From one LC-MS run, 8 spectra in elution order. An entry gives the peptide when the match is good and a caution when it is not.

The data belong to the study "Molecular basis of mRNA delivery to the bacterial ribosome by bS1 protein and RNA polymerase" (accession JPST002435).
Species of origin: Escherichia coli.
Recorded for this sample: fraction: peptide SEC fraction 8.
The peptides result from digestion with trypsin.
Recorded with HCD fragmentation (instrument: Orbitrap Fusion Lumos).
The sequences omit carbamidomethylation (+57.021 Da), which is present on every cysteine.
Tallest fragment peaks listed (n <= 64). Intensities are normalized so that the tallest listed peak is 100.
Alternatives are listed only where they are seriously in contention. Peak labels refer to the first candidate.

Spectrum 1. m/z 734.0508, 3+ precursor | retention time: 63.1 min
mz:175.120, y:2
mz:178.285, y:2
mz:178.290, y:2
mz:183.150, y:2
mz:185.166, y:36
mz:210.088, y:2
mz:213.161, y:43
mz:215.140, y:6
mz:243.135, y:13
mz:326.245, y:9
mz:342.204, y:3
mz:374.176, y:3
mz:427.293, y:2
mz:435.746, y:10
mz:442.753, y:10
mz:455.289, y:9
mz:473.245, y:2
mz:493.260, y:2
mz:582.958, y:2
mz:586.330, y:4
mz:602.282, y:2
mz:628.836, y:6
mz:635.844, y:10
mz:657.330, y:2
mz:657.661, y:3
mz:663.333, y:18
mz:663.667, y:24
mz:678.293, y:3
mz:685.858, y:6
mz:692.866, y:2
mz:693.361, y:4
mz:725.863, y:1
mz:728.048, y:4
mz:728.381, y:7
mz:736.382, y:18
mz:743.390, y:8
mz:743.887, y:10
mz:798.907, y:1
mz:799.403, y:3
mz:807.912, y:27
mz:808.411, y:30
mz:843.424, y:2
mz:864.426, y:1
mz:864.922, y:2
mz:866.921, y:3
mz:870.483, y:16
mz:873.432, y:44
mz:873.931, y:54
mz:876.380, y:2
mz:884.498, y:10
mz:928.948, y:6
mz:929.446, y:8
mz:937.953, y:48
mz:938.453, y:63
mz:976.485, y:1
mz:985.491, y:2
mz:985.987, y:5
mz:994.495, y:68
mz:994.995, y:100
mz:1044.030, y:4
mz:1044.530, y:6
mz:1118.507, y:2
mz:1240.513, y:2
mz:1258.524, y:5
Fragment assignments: 175.120 (y1) | 870.483 (y7) | 435.746 (y7(2+)) | 493.260 (y8(2+)) | 628.836 (y11(2+)) | 685.858 (y12(2+)) | 736.382 (y13(2+)) | 807.912 (y14(2+)) | 873.432 (y15(2+)) | 937.953 (y16(2+)) | 994.495 (y17(2+)) | 663.333 (y17(3+)) | 1044.030 (y18(2+)) | 213.161 (b2) | 326.245 (b3) | 455.289 (b4) | 586.330 (b5) | 798.907 (y14-H2O(2+)) | 799.403 (y14-NH3(2+)) | 864.426 (y15-H2O(2+)) | 864.922 (y15-NH3(2+)) | 928.948 (y16-H2O(2+)) | 929.446 (y16-NH3(2+)) | 985.987 (y17-NH3(2+)) | 185.166 (a2) | 427.293 (a4) | 728.048 (parent-H2O(3+)) | 728.381 (parent-NH3(3+)) | 215.140 (int. TI) | 243.135 (int. IE) | 342.204 (int. VIE) | 374.176 (int. IEM) | 473.245 (int. VIEM) | 663.667 (y17(3+)+i) | 808.411 (y14(2+)+i) | 873.931 (y15(2+)+i) | 938.453 (y16(2+)+i) | 994.995 (y17(2+)+i) | 1044.530 (y18(2+)+i)
Peptide call: LVIEME[Methyl]TNGTIDPEEAIRR, probability 85% / none of these, probability 15%
Elemental formula: C93H158N26O33S
Calculated mass: 2199.1205 Da
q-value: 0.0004
Source protein: DNA-directed RNA polymerase subunit alpha (rpoA, P0A7Z6)
Species: Escherichia coli
Residues the ladder does not order: G9-I11, P13-R18

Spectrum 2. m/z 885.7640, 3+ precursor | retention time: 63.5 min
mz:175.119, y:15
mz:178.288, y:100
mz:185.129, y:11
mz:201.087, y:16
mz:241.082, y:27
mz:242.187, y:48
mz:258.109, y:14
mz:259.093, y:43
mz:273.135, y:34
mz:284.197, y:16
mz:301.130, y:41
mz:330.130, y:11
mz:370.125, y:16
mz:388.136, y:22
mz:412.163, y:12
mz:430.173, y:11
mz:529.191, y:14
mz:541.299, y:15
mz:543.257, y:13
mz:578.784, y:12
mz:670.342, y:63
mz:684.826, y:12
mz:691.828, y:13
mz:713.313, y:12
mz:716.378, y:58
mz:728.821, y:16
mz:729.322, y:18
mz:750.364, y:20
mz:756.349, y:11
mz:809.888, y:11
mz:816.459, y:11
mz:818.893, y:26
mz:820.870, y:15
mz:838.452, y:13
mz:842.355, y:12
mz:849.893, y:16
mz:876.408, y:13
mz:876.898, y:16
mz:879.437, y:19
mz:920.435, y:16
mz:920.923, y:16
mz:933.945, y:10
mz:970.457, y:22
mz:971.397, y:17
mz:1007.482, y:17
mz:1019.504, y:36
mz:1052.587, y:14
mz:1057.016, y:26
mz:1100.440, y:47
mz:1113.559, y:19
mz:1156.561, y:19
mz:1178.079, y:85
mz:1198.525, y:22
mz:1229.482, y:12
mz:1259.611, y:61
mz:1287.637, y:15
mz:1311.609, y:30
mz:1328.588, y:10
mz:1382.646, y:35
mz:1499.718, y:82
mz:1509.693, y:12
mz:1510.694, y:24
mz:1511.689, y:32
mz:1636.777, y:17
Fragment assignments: 175.119 (y1) | 716.378 (y6) | 1287.637 (y11) | 1499.718 (y13) | 750.364 (y13(2+)) | 1636.777 (y14) | 818.893 (y14(2+)) | 933.945 (y16(2+)) | 1007.482 (y17(2+)) | 1057.016 (y18(2+)) | 1113.559 (y19(2+)) | 1178.079 (y20(2+)) | 1259.611 (y21(2+)) | 301.130 (b2) | 430.173 (b3) | 543.257 (b4) | 920.435 (b7) | 1019.504 (b8) | 1156.561 (b9) | 578.784 (b9(2+)) | 684.826 (b11(2+)) | 920.923 (b15(2+)) | 970.457 (b16(2+)) | 809.888 (y14-H2O(2+)) | 412.163 (b3-H2O) | 273.135 (a2) | 258.109 (int. EQ)
Peptide call: HYEIVFMVHPDQSEQVPGMIE[Methyl]R, probability 80% / none of these, probability 20%

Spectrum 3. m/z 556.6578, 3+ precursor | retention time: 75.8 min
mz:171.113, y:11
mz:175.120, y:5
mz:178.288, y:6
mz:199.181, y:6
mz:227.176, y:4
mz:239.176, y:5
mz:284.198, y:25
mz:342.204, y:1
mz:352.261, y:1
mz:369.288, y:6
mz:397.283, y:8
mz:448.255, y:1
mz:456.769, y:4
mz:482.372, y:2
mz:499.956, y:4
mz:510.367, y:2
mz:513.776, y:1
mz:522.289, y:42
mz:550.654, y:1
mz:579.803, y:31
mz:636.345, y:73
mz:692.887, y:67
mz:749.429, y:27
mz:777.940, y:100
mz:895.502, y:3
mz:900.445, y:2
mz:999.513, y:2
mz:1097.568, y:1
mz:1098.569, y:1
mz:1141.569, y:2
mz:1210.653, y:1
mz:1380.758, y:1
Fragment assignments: -
Peptide call: no reliable match

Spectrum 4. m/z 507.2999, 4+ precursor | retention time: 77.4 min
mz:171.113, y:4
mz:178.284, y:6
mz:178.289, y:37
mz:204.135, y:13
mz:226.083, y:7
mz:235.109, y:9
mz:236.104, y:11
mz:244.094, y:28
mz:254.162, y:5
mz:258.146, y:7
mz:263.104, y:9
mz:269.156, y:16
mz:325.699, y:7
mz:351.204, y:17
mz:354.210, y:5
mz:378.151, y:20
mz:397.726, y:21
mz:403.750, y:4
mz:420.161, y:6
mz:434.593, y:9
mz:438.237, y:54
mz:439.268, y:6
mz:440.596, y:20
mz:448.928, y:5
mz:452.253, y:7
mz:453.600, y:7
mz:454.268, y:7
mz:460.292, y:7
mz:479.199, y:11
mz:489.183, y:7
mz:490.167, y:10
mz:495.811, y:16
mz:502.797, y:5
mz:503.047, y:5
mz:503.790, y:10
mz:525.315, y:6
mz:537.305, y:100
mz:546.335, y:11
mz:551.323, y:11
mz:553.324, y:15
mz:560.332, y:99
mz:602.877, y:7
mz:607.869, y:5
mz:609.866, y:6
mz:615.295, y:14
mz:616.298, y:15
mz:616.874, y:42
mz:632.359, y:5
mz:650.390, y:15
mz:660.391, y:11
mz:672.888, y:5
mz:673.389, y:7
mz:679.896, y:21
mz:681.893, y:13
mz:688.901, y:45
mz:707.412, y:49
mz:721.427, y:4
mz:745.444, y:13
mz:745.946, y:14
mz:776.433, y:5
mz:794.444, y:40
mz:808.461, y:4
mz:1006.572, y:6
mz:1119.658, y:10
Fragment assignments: 204.135 (y2) | 351.204 (y3) | 438.237 (y4) | 537.305 (y5) | 269.156 (y5(2+)) | 650.390 (y6) | 325.699 (y6(2+)) | 707.412 (y7) | 354.210 (y7(2+)) | 794.444 (y8) | 397.726 (y8(2+)) | 454.268 (y9(2+)) | 254.162 (b2) | 525.315 (b4) | 403.750 (b7(2+)) | 460.292 (b8(2+)) | 495.811 (b9(2+)) | 1119.658 (b10) | 560.332 (b10(2+)) | 616.874 (b11(2+)) | 660.391 (b12(2+)) | 440.596 (b12(3+)) | 688.901 (b13(2+)) | 745.444 (b14(2+)) | 776.433 (y8-H2O) | 551.323 (b10-H2O(2+)) | 607.869 (b11-H2O(2+)) | 679.896 (b13-H2O(2+)) | 502.797 (parent-H2O(4+)) | 503.047 (parent-NH3(4+)) | 171.113 (int. GI) | 235.109 (int. SF) | 258.146 (int. ISG) | 745.946 (b14(2+)+i)
Peptide call: RPKE[Methyl]PAILAEISGIVSFGK, probability 70% / RPK[Methyl]EPAILAEISGIVSFGK, probability 10% / R[Methyl]PKEPAILAEISGIVSFGK, probability 10%
The fragments leave the site open.
Source protein: DNA-directed RNA polymerase subunit beta' (rpoC, P0A8T8)
Species: Escherichia coli

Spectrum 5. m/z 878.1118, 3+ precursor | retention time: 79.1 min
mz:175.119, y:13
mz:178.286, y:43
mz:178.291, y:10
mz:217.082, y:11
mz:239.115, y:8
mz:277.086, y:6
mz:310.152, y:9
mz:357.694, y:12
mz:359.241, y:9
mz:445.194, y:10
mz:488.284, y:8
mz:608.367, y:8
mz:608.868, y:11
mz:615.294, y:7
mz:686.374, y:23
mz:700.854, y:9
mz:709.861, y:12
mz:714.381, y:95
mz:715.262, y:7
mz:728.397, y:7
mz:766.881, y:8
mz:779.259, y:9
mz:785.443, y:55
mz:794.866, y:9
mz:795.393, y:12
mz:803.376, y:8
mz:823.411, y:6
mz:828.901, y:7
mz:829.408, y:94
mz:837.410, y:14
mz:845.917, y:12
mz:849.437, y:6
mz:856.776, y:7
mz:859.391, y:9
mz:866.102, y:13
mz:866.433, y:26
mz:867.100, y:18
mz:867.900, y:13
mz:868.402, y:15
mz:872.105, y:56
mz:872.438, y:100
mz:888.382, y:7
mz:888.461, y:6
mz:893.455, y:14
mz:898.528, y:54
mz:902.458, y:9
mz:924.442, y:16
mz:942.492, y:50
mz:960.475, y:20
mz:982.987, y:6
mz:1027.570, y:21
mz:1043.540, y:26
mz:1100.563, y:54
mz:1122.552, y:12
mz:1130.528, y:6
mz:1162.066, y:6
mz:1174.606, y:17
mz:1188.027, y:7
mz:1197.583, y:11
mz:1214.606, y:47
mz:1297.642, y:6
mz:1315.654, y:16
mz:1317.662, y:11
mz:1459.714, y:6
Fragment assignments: 175.119 (y1) | 359.241 (y3) | 488.284 (y4) | 714.381 (y6) | 357.694 (y6(2+)) | 829.408 (y7) | 942.492 (y8) | 1043.540 (y9) | 1100.563 (y10) | 1214.606 (y11) | 1315.654 (y12) | 803.376 (y14(2+)) | 867.900 (y15(2+)) | 924.442 (y16(2+)) | 217.082 (b2) | 445.194 (b4) | 686.374 (b6) | 785.443 (b7) | 898.528 (b8) | 1027.570 (b9) | 1174.606 (b10) | 1317.662 (b11) | 709.861 (b12(2+)) | 766.881 (b13(2+)) | 795.393 (b14(2+)) | 845.917 (b15(2+)) | 902.458 (b16(2+)) | 1197.583 (y11-NH3) | 1297.642 (y12-H2O) | 794.866 (y14-NH3(2+)) | 859.391 (y15-NH3(2+)) | 700.854 (b12-H2O(2+)) | 837.410 (b15-NH3(2+)) | 893.455 (b16-H2O(2+)) | 856.776 (parent-CH4SO(3+)) | 872.105 (parent-H2O(3+)) | 872.438 (parent-NH3(3+)) | 277.086 (int. EM[Oxidation]) | 868.402 (y15(2+)+i)
Peptide call: TDLDKLVIEM[Oxidation]E[Methyl]TNGTIDPEEAIR, probability 90%
Elemental formula: C111H186N28O43S
Calculated mass: 2631.2949 Da
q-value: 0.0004
Source protein: DNA-directed RNA polymerase subunit alpha (rpoA, P0A7Z6)
Species: Escherichia coli
Residues the ladder does not order: T1-D2, L3-D4, K5-L6, P18-E19, A21-I22

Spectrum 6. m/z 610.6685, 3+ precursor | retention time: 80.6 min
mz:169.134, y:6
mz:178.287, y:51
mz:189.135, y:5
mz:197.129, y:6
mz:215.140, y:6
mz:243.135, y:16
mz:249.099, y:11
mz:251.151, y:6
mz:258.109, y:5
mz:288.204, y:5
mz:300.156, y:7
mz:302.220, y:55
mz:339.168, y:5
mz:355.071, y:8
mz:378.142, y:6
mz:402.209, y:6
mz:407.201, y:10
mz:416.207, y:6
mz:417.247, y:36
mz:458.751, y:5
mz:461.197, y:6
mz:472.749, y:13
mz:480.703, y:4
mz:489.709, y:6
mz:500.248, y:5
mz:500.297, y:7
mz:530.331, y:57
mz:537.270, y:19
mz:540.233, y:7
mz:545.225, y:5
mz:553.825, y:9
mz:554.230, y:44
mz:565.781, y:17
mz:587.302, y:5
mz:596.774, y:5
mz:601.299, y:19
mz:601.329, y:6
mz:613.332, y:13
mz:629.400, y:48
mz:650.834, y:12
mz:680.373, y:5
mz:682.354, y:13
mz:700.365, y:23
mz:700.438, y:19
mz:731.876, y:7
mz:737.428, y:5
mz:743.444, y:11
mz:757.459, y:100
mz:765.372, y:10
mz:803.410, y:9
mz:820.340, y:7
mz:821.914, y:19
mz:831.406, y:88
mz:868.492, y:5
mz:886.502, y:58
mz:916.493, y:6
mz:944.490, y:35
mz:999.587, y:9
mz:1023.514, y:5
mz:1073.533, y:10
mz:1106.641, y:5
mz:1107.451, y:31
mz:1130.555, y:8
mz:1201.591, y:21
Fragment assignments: 189.135 (y1) | 302.220 (y2) | 417.247 (y3) | 530.331 (y4) | 629.400 (y5) | 700.438 (y6) | 757.459 (y7) | 886.502 (y8) | 999.587 (y9) | 500.297 (y9(2+)) | 500.248 (b4) | 613.332 (b5) | 700.365 (b6) | 831.406 (b7) | 416.207 (b7(2+)) | 944.490 (b8) | 472.749 (b8(2+)) | 1073.533 (b9) | 537.270 (b9(2+)) | 1130.555 (b10) | 565.781 (b10(2+)) | 1201.591 (b11) | 601.299 (b11(2+)) | 650.834 (b12(2+)) | 868.492 (y8-H2O) | 682.354 (b6-H2O) | 407.201 (b7-H2O(2+)) | 803.410 (a7) | 916.493 (a8) | 215.140 (int. EI-CO) | 243.135 (int. EI) | 258.109 (int. EGA) | 300.156 (int. LEG)
Peptide call: E[Methyl]RAEISMLEGAVLDIR[Methyl], probability 25% / ERAE[Methyl]ISMLEGAVLDIR[Methyl], probability 25% / ER[Methyl]AEISMLEGAVLDIR[Methyl], probability 15% / ERAE[Methyl]ISMLEGAVLD[Methyl]IR, probability 10% / none of these, probability 25%
The fragments leave the site open.

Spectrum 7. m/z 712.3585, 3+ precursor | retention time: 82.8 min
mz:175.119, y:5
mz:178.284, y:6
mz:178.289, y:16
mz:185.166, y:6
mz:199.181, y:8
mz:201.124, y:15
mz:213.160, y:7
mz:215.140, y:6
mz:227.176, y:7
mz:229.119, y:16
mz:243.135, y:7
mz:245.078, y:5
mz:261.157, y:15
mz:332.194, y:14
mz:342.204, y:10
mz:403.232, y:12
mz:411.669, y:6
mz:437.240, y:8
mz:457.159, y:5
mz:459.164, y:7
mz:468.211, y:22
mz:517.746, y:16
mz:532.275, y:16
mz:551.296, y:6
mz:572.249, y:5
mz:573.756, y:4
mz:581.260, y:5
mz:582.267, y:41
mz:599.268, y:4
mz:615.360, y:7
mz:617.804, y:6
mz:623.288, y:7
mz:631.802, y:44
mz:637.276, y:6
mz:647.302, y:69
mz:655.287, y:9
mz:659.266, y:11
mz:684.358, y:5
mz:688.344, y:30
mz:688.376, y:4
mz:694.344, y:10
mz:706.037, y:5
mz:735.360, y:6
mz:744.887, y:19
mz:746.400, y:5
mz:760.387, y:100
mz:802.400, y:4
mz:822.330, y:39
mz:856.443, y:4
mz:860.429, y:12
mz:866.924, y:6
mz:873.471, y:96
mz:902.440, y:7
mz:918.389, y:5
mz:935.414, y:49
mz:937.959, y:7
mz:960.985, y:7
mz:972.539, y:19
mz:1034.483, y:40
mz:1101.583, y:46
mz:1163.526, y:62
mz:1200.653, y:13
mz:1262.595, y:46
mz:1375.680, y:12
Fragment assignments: -
Peptide call: not identified

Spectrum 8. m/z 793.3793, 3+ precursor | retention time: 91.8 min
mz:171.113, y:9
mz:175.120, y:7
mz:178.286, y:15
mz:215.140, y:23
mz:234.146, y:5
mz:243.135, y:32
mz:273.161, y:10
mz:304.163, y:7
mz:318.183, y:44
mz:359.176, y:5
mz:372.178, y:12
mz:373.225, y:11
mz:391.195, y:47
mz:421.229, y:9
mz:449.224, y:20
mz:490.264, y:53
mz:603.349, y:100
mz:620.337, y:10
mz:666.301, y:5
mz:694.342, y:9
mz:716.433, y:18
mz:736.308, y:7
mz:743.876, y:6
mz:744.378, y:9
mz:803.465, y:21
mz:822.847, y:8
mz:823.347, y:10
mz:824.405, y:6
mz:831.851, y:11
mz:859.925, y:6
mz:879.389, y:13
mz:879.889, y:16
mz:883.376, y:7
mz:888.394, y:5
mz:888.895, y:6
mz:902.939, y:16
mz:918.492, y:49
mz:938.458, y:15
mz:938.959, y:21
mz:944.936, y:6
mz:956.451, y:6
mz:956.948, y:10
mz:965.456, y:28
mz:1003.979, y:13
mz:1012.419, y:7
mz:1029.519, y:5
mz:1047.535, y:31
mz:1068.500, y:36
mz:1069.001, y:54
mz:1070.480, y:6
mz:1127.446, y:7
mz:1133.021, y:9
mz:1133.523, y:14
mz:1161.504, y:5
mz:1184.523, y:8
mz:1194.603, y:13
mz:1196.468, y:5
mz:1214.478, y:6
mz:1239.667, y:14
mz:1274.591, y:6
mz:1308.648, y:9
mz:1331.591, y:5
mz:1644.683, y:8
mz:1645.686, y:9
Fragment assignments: 175.120 (y1) | 304.163 (y2) | 391.195 (y3) | 490.264 (y4) | 603.349 (y5) | 716.433 (y6) | 803.465 (y7) | 918.492 (y8) | 1047.535 (y9) | 1194.603 (y10) | 1308.648 (y11) | 965.456 (y16(2+)) | 171.113 (b2) | 318.183 (b3) | 449.224 (b4) | 1070.480 (b9) | 1184.523 (b10) | 1331.591 (b11) | 1029.519 (y9-H2O) | 956.451 (y16-H2O(2+)) | 956.948 (y16-NH3(2+)) | 1644.683 (b14-H2O) | 421.229 (a4) | 736.308 (int. PW[Trp->Kynurenin]NGYN) | 1645.686 (b14-H2O+i)
Peptide call: VAFMPW[Trp->Kynurenin]NGYNFEDSILVSER, probability 85% / none of these, probability 15%
Elemental formula: C108H156N26O33S
Calculated mass: 2377.1049 Da
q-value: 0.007
Source protein: DNA-directed RNA polymerase subunit beta (rpoB, P0A8V4)
Species: Escherichia coli
Residues the ladder does not order: V1-A2, P5-Y9